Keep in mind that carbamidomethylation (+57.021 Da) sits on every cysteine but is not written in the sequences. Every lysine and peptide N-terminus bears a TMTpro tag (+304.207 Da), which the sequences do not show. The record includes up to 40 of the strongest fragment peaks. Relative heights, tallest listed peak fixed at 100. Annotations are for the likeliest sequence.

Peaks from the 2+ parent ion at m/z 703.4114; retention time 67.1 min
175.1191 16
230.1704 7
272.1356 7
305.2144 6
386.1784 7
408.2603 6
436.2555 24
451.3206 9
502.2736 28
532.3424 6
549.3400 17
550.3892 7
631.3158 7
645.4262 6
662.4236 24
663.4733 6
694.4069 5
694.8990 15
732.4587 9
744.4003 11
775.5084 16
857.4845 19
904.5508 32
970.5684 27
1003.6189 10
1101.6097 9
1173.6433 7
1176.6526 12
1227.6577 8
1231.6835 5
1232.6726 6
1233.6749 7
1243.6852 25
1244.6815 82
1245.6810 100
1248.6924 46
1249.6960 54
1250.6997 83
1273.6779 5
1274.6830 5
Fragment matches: y(1) 175.1191, y(4) 502.2736, y(5) 631.3158, y(6) 744.4003, y(7) 857.4845, y(8) 970.5684, b(1) 436.2555, b(2) 549.3400, b(3) 662.4236, b(4) 775.5084, b(5) 904.5508, b(6) 1003.6189, y(2)-17 272.1356, y(3)-17 386.1784, a(1) 408.2603, p-18^2 694.4069, p-17^2 694.8990, whole tag 305.2144
Best hit: MILLEVNNR
Confidence: 0.99
Mods: only the fixed ones; Monoisotopic mass: 1404.8084 Da; Precursor error: -0.1 ppm; Intensity explained: 35%; Bonds covered: 7 of 8; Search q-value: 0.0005; Source protein: Actin-related protein 2/3 complex subunit 2 (Arpc2, Q9CVB6); Organism: Mus musculus; Residues whose order the peaks leave open: none

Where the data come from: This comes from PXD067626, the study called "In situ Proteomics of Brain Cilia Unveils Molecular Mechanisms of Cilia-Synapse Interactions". Sample from Mus musculus. The sample: extract: streptavidin-enriched biotinylated proteins; fraction: fraction 9. Digest: trypsin. Fragment ions were generated by HCD.